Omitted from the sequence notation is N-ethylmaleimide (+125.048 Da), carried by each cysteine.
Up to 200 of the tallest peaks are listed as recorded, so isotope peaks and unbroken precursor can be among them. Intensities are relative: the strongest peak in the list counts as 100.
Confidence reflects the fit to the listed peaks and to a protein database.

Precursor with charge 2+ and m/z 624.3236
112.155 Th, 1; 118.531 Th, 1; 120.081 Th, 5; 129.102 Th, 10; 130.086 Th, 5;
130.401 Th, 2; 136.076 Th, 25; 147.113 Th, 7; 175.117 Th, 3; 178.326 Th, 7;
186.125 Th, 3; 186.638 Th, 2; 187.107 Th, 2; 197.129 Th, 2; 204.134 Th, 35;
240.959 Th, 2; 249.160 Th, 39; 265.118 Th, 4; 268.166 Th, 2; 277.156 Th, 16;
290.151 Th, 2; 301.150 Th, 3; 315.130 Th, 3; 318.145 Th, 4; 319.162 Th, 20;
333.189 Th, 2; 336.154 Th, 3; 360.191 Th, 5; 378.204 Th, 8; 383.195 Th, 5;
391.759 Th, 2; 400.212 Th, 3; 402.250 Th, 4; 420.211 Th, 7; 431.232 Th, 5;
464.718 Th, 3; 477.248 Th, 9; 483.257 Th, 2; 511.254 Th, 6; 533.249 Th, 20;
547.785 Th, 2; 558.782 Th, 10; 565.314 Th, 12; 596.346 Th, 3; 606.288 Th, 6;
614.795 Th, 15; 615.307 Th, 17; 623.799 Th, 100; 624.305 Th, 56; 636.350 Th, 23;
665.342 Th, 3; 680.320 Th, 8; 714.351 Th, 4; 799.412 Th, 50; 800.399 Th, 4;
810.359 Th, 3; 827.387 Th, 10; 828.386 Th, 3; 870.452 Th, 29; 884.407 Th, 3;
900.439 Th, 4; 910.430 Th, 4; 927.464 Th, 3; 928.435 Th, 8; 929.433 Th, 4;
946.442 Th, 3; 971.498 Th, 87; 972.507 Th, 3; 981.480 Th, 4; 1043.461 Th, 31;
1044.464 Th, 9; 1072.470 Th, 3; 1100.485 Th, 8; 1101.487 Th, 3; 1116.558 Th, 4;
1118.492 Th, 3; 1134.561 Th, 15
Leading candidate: IYTAYAYNIR
Estimated confidence: 99%
Formula: C59H86N14O16
Intensity explained: 43%
Backbone bonds with an ion: 8 of 9
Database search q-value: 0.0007
Observed mass: 1246.633 Da
Order taken from the database: N8-I9
Identified fragments: immonium Y at 136.076, y(1) at 175.117, a(2) at 249.160, internal YT at 265.118, b(2) at 277.156, internal YTA-H2O at 318.145, internal YTA at 336.154, b(3)-H2O at 360.191, b(3) at 378.204, y(6)++ at 400.212, y(3) at 402.250, b(4)-H2O at 431.232, y(8)-H2O++ at 477.248, y(9)-H2O++ at 558.782, y(4) at 565.314, y(5) at 636.350, y(6) at 799.412, y(7) at 870.452, y(8) at 971.498, y(8) isotope at 972.507, y(9)-H2O at 1116.558, y(9) at 1134.561

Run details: The study covers Yarrowia lipolytica and Rhodotorula toruloides. Conditions of this sample: strain: IFO0880; material: cells; method: label-free data-dependent acquisition, Orbitrap Fusion Lumos. Proteins were subjected to digestion with trypsin. The data were collected using HCD fragmentation.